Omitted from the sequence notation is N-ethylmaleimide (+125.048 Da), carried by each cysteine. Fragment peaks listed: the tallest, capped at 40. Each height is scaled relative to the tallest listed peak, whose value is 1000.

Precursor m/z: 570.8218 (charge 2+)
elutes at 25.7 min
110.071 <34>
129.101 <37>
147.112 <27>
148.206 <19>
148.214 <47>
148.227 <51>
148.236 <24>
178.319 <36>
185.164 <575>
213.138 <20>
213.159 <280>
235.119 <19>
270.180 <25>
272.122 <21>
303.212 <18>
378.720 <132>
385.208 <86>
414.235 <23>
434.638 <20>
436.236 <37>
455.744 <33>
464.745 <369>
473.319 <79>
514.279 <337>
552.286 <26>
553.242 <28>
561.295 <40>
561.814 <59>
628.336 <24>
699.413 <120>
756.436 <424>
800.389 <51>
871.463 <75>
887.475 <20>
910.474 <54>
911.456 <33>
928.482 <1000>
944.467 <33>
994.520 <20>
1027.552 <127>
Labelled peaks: y1-H2O 129.10 | y1 147.11 | a2 185.16 | b2 213.16 | b3 270.18 | internal VGD 272.12 | y2 303.21 | y7(2+) 378.72 | b4 385.21 | y8(2+) 436.24 | y9-H2O(2+) 455.74 | y9(2+) 464.75 | y4 473.32 | y10(2+) 514.28 | parent-H2O(2+) 561.81 | y6 699.41 | y7 756.44 | y8 871.46 | y9-H2O 910.47 | y9-NH3 911.46 | y9 928.48 | b10 994.52 | y10 1027.55
Possible identities:
- IVGDGPEGLRK (secure)
Modified residues: none
Cleavages seen: 8 of 10
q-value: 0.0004

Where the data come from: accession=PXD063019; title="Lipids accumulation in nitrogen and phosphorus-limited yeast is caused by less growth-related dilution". Species in the dataset: Yarrowia lipolytica and Rhodotorula toruloides. Sample conditions: strain: IFO0880; material: cells; method: label-free data-dependent acquisition, Orbitrap Fusion Lumos. Digestion of the proteins employed trypsin. The fragments were produced by HCD.